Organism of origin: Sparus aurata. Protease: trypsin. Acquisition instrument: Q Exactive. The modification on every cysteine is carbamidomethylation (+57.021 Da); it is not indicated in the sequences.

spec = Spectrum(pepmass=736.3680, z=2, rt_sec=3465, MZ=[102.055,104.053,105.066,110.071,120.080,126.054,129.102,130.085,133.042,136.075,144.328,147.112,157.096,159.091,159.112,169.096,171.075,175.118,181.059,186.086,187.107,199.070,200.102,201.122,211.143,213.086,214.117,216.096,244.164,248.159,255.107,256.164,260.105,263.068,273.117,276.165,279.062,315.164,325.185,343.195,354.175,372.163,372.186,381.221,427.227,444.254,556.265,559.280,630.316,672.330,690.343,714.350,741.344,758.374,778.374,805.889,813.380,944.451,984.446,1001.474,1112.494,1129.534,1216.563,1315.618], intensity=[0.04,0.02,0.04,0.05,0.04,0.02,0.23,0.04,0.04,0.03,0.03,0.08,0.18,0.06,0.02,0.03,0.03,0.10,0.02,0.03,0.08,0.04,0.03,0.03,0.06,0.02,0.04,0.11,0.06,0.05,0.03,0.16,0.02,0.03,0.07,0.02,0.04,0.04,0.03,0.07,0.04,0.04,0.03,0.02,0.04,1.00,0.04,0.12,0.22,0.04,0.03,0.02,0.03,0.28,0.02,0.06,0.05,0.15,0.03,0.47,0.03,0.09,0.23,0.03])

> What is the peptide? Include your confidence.
#1 GVVSQGWQADPATR, 0.99

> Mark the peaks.
| m/z | ion |
|---|---|
| 129.10 | a2+ |
| 157.10 | b2+ |
| 159.09 | immonium W |
| 159.11 | int. VS-CO |
| 169.10 | int. PA |
| 175.12 | y1+ |
| 186.09 | int. QG |
| 187.11 | int. VS |
| 200.10 | int. QA |
| 213.09 | int. DP |
| 216.10 | int. SQ |
| 255.11 | int. SQG-H2O |
| 256.16 | b3+ |
| 273.12 | int. SQG |
| 276.17 | y2+ |
| 315.16 | int. VSQ |
| 325.19 | b4-H2O+ |
| 343.20 | b4+ |
| 372.16 | int. QGW |
| 372.19 | int. VSQG |
| 427.23 | y4-NH3+ |
| 444.25 | y4+ |
| 556.27 | y10-H2O++ |
| 559.28 | y5+ |
| 630.32 | y6+ |
| 714.35 | b7+ |
| 741.34 | y7-NH3+ |
| 758.37 | y7+ |
| 944.45 | y8+ |
| 984.45 | y9-NH3+ |
| 1001.47 | y9+ |
| 1112.49 | y10-NH3+ |
| 1129.53 | y10+ |
| 1216.56 | y11+ |
| 1315.62 | y12+ |

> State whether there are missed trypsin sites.
None present.

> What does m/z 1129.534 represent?
m/z 1129.534 is assigned as y10+, that is, the last 10 residues (QGWQADPATR), charge 1+.

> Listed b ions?
b2, b3, b4 and b7.

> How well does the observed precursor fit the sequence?
Error -0.1 ppm vs. calculated m/z 736.3680.